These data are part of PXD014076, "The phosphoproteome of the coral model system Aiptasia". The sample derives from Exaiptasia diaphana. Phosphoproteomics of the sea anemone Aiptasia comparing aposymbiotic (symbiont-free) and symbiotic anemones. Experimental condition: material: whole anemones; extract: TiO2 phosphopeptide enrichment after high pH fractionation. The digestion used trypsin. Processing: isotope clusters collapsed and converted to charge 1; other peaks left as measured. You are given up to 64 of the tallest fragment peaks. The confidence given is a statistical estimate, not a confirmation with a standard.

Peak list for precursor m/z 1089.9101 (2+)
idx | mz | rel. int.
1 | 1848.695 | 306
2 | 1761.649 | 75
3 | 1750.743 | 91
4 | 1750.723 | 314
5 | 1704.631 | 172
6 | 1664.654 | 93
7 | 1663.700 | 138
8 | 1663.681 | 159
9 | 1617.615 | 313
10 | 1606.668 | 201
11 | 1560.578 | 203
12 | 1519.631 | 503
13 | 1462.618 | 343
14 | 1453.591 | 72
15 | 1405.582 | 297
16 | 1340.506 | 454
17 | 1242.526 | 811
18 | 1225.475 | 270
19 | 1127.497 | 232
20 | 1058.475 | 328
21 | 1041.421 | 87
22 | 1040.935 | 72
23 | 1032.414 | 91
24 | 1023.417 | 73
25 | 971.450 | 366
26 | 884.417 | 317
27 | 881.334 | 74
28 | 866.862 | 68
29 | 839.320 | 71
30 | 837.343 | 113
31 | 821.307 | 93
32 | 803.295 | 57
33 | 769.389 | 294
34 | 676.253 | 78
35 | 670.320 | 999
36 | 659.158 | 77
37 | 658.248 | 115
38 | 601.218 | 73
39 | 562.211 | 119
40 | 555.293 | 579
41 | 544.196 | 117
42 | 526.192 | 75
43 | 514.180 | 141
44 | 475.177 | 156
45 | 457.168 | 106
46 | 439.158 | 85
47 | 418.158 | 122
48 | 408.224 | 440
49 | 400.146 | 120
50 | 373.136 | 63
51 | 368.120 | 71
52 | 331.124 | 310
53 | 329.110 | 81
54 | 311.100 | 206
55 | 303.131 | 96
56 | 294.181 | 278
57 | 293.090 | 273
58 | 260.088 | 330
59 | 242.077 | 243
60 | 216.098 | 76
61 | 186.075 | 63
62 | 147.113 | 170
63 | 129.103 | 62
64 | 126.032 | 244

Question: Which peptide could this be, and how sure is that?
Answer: DSGASGSGGYDS(ph)SSDVDFNFK, fairly confident / DSGASGSGGYDSS(ph)SDVDFNFK, doubtful

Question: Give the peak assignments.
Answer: y1-H2O (129.103), y1 (147.113), int. SGA (216.098), b3-H2O (242.077), b3 (260.088), y2 (294.181), a4 (303.131), b4 (331.124), b5-H2O (400.146), y3 (408.224), b5 (418.158), b6-H2O (457.168), b6 (475.177), b7-H2O (544.196), y4 (555.293), b7 (562.211), b8-H2O (601.218), b9-H2O (658.248), y5 (670.320), b9 (676.253), y6 (769.389), b10-H2O (821.307), b10 (839.320), y16^2 (881.334), y7 (884.417), y8 (971.450), y9 (1058.475), y10-H3PO4 (1127.497), y10 (1225.475), y11-H3PO4 (1242.526), y11 (1340.506), y12-H3PO4 (1405.582), y13-H3PO4 (1462.618), y14-H3PO4 (1519.631), y13 (1560.578), y15-H3PO4 (1606.668), y14 (1617.615), y16-H3PO4 (1663.681), y15 (1704.631), y17-H3PO4 (1750.723), y16 (1761.649), y17 (1848.695)

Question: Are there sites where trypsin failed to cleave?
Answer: None.

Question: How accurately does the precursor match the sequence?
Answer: The computed m/z is 1089.9104; the error is therefore -0.3 ppm.

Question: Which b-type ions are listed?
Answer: b3, b4, b5, b6, b7, b9 and b10.